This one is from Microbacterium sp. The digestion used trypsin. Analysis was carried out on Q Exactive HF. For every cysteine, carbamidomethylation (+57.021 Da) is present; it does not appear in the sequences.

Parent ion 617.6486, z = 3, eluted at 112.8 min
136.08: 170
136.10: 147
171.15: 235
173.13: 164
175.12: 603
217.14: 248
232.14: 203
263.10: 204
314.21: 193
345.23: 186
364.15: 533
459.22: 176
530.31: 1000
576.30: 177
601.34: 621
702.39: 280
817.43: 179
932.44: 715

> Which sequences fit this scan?
FDTLVVMIDDTAGQLGR (firm, 99%)

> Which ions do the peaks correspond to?
- y1, 175.12
- y2, 232.14
- y3, 345.23
- y5, 530.31
- y6, 601.34
- y7, 702.39
- y9, 932.44
- b2, 263.10
- b3, 364.15
- b5, 576.30
- b4-H2O, 459.22
- internal-TLV, 314.21

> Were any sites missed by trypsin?
Zero missed sites.